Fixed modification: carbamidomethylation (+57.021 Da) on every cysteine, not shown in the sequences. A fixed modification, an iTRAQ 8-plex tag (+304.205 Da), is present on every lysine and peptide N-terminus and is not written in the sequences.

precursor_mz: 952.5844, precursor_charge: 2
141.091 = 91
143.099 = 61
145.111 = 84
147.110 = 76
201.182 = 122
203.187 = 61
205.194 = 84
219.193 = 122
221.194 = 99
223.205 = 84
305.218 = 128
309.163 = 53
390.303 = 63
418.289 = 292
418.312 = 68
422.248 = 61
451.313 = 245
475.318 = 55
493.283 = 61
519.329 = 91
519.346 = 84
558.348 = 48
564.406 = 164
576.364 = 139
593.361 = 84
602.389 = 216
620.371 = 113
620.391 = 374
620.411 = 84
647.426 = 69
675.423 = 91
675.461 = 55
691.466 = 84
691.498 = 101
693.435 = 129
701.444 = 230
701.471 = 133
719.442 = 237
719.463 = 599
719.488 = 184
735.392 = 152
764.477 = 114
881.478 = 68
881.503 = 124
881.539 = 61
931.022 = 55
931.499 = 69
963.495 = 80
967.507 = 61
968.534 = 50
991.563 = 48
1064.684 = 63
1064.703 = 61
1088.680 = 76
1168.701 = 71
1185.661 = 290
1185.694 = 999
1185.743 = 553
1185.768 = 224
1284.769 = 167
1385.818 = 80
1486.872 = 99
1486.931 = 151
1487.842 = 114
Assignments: {"451.313": "y1+ +K", "564.406": "y2+ +L", "693.435": "y3+ +E", "764.477": "y4+ +A", "1088.680": "y7+ +PNI", "1185.694": "y8+ +P", "593.361": "y8++", "1284.769": "y9+ +V", "1385.818": "y10+ +T", "1486.872": "y11+ +T", "418.289": "b1+ +L", "519.346": "b2+ +T", "620.391": "b3+ +T", "719.463": "b4+ +V", "675.423": "y3-H2O+", "1168.701": "y8-NH3+", "602.389": "b3-H2O+", "701.444": "b4-H2O+", "390.303": "a1+", "691.466": "a4+"}
Top hit: LTTVPPNIAELK
Match probability: 99%
Other contenders: nothing close
Modified residues: only the fixed ones; Elemental formula: C73[13C]14H150N20[15N]2O24; Precursor error: -3.2 ppm; Explained intensity: 47%; Backbone bonds with an ion: 9 of 11; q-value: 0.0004; Source protein: Disease resistance R13L4/SHOC-2-like LRR domain-containing protein (RSU1, A0ABI7YT75); Order not shown by the fragments: P6-I8

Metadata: Sample species: Felis catus. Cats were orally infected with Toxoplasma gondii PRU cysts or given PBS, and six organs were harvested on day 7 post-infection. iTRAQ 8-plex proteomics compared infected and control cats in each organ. Recorded for this sample: time: 7 days post-infection. Proteolysis: trypsin. Acquired on TripleTOF 5600.